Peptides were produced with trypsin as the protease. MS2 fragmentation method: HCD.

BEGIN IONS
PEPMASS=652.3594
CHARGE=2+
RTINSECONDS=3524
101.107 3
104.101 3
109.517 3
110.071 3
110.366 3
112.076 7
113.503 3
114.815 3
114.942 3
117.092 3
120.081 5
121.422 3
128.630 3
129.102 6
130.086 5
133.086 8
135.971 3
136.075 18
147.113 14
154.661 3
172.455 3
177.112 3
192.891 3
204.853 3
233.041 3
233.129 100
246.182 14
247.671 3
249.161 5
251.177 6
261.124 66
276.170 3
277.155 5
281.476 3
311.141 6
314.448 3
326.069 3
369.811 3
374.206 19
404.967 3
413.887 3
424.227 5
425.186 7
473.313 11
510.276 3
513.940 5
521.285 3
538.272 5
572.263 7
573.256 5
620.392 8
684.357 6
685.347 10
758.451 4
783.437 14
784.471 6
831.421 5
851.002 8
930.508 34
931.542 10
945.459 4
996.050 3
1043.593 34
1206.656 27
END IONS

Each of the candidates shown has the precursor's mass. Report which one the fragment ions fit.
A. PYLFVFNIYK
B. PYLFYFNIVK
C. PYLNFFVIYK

The peptide is PYLFYFNIVK (B). Matching b and y ions: 8 for A, 12 for B and 6 for C.

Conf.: 0.99
Fragment annotation: {"233.129": "a(2)", "261.124": "b(2)", "1043.593": "y(8)", "930.508": "y(7)", "1206.656": "y(9)", "374.206": "b(3)", "136.075": "imm(Y)", "783.437": "y(6)", "147.113": "y(1)", "246.182": "y(2)", "473.313": "y(4)", "311.141": "FY internal", "129.102": "y(1)-H2O", "277.155": "YL internal", "130.086": "y(1)-NH3", "249.161": "YL-CO internal", "120.081": "imm(F)", "831.421": "b(6)", "945.459": "b(7)", "521.285": "b(4)", "101.107": "imm(K)"}